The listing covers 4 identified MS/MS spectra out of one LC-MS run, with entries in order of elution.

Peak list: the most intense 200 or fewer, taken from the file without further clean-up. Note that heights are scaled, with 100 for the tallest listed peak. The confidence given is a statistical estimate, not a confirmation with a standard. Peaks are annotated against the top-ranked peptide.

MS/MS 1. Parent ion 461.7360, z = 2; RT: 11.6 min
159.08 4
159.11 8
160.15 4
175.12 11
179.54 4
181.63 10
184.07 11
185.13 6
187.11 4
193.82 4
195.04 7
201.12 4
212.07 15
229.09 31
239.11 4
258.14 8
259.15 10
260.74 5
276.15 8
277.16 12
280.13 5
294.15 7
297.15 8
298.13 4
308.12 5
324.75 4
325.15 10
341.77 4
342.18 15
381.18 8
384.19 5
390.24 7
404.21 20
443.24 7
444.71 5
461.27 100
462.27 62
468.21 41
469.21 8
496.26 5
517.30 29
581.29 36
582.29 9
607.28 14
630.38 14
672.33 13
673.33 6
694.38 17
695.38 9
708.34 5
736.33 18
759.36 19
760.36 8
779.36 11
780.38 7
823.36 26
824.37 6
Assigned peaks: 294.15 [y2], 381.18 [y3], 468.21 [y4], 581.29 [y5], 694.38 [y6], 229.09 [b2], 342.18 [b3], 404.21 [y4-CH4SO], 517.30 [y5-CH4SO], 630.38 [y6-CH4SO], 212.07 [b2-NH3], 325.15 [b3-NH3], 469.21 [y4 isotope], 582.29 [y5 isotope], 695.38 [y6 isotope]
Potential peptides: {"NNLLSSM[Oxidation]K": "99%"}
Modifications: oxidation on M7 | Elemental formula: C37H67N11O14S | Share of listed intensity explained: 36% | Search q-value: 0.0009 | Stretches of unproven order: M7-K8

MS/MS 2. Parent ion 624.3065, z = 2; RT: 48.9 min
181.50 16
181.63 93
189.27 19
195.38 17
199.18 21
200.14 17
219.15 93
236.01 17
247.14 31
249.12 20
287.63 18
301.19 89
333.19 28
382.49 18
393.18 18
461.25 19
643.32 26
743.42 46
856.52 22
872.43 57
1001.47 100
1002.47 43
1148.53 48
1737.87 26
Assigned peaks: 333.19 [y2], 643.32 [y4], 872.43 [y6], 1001.47 [y7], 1148.53 [y8], 247.14 [b2], 219.15 [a2], 1002.47 [y7 isotope]
Potential peptides: {"VFETQYFWK": "99%"}
Modifications: none | Elemental formula: C63H82N12O15 | Share of listed intensity explained: 47% | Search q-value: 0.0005 | Stretches of unproven order: T4-Q5, Y6-F7, W8-K9
Looks chimeric with: SASFLTEVIPGK (2+, m/z 624.85): 301.19 [y3], 393.18 [b4], 743.42 [y7], 856.52 [y8]

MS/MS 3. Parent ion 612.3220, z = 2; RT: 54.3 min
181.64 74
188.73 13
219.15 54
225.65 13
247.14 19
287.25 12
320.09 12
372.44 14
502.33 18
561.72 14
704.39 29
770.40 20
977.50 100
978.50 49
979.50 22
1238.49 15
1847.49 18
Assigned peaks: 502.33 [y4], 704.39 [y6], 977.50 [y8], 247.14 [b2], 219.15 [a2], 978.50 [y8 isotope], 979.50 [y8 2nd isotope]
Potential peptides: {"FVSWSDITLR": "90%"}
Modifications: none | Elemental formula: C57H86N14O16 | Share of listed intensity explained: 59% | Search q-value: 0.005 | Stretches of unproven order: F1-V2, S3-W4, S5-D6, I7-R10

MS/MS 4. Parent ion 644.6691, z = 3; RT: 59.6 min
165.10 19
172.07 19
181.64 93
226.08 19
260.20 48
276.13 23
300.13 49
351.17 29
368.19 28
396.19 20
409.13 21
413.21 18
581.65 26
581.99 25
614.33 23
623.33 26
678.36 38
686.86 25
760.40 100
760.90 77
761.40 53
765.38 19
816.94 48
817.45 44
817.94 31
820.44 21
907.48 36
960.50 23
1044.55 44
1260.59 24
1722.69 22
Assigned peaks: 260.20 [y2], 907.48 [y8], 1044.55 [y9], 760.40 [y13 2+], 816.94 [y14 2+], 172.07 [b2], 300.13 [b3], 413.21 [b4], 686.86 [b12 2+], 614.33 [y11-NH3 2+], 678.36 [y12-NH3 2+], 396.19 [b4-NH3], 276.13 [int. FQ], 760.90 [y13 2+ isotope], 761.40 [y13 2+ 2nd isotope], 817.45 [y14 2+ isotope]
Potential peptides: {"GNQIFQSLHSFLANDLK": "90%"}
Modifications: none | Elemental formula: C87H134N24O26 | Share of listed intensity explained: 61% | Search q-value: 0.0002 | Stretches of unproven order: G1-N2, F5-L8, S10-L12, A13-D15, L16-K17

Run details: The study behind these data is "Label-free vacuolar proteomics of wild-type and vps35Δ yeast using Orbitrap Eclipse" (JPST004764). Material from Saccharomyces cerevisiae was analysed. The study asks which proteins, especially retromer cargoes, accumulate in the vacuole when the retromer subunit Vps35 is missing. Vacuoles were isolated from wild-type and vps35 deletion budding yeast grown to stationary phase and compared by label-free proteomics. Vacuole isolation from stationary-phase cells; digestion with the Preomics iST kit; label-free DDA on an Orbitrap Eclipse with FAIMS (-45/-65 V); Proteome Discoverer search against UniProt yeast, 1% FDR. Sample details: strain: BY4741; material: isolated vacuoles; genotype: wild type; time: stationary phase. Protease used: trypsin. MS/MS on Orbitrap Eclipse, fragmentation by HCD.